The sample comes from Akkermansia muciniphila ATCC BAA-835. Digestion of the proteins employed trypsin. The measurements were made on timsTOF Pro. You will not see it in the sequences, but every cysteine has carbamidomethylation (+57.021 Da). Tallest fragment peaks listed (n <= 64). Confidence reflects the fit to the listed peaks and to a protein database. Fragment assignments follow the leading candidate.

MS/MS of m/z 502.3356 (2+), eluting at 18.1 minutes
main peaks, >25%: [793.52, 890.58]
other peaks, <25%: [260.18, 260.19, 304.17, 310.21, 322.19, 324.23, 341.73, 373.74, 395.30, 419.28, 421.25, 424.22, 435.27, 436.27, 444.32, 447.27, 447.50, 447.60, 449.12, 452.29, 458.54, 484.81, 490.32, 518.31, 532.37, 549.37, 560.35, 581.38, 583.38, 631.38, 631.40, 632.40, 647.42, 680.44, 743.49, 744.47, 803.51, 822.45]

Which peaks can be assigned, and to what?
444.32 -> y4+, 581.38 -> y5+ +H, 680.44 -> y6+ +V, 793.52 -> y7+ +L, 890.58 -> y8+ +P, 324.23 -> b3+ +LPL, 560.35 -> b5+ +VH, 631.40 -> b6+ +A, 744.47 -> b7+ +L, 310.21 -> PLV internal, 322.19 -> HAL internal, 421.25 -> LVHA internal, 447.27 -> PLVH internal, 518.31 -> PLVHA internal

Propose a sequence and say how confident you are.
LPLVHALLK (confidence 0.99)

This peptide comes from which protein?
Ankyrin (Amuc_0418, B2UNE4), residues 161 to 169.

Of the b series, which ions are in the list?
b3, b5, b6 and b7.

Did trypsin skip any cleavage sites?
None present.